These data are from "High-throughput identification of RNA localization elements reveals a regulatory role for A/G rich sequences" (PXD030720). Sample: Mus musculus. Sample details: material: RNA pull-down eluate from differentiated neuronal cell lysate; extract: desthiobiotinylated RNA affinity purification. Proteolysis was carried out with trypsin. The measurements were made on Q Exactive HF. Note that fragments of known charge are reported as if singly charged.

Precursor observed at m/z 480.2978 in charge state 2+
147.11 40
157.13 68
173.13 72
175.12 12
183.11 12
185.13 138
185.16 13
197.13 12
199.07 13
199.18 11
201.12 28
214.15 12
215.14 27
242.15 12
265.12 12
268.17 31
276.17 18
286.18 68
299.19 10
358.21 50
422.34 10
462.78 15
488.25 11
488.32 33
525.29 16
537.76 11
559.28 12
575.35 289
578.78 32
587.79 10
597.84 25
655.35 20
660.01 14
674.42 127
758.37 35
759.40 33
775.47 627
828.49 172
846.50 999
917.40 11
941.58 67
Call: IASLSTIVR, probability 99%
Chemical formula: C42H78N12O13; Explained intensity: 77%; Bond coverage: 5 of 8; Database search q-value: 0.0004; Source protein: Ninein (Nin, Q61043); Taxon: Mus musculus; Order not shown by the fragments: S3-L4, T6-V8
Peak assignments: {"157.13": "a2", "173.13": "int SL-CO", "175.12": "y1", "183.11": "int SL-H2O", "185.13": "b2", "197.13": "int TI-H2O", "201.12": "int SL", "215.14": "int TI", "488.32": "y4", "575.35": "y5", "775.47": "y7", "828.49": "y8-H2O", "846.50": "y8"}